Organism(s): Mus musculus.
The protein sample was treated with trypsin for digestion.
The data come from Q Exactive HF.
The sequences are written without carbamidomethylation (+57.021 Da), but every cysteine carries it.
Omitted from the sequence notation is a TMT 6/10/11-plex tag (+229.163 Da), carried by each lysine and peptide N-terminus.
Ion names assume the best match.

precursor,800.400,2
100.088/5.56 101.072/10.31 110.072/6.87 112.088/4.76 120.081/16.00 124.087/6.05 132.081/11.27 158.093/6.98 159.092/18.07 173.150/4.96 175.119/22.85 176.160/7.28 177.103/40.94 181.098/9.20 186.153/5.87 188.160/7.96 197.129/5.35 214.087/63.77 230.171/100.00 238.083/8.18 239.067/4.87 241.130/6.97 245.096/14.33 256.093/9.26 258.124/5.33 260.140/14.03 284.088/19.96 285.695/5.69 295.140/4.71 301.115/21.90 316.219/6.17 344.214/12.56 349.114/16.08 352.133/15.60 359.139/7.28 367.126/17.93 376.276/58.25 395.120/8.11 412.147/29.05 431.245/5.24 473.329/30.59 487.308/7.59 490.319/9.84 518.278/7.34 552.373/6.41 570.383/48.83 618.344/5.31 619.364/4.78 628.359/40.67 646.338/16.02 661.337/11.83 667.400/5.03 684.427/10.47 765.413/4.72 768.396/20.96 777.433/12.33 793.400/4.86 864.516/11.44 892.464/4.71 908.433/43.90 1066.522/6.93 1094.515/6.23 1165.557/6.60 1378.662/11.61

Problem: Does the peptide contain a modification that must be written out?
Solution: Yes. Modification list: oxidation on M10.

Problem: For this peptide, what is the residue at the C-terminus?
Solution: Arginine (R).

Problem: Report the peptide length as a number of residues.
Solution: 11 residues in total.

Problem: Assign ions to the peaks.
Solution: y1 at 175.119, b1 at 344.214, b2 at 431.245, b3 at 518.278, b4 at 646.338, b5 at 793.400, b6 at 908.433, b7 at 1094.515, b8 at 1165.557, y1-NH3 at 158.093, y5-CH4SO at 628.359, a1 at 316.219, a4 at 618.344, a5 at 765.413, a7 at 1066.522, p-CH4SO 2+ at 768.396, Imm-Q at 101.072, Imm-R-NH3 at 112.088, Imm-F at 120.081, Imm-W at 159.092, whole tag at 230.171

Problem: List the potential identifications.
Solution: NSSQFDWALM[Oxidation]R [very strong]

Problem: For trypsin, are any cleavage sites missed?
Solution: No missed sites.

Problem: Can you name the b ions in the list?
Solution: b1, b2, b3, b4, b5, b6, b7 and b8.

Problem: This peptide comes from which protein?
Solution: Leucine-rich PPR motif-containing protein, mitochondrial (Lrpprc, Q6PB66), residues 78 to 88.

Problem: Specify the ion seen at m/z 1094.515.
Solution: The signal at m/z 1094.515 is annotated b7: the first 7 residues (NSSQFDW), charge 1+.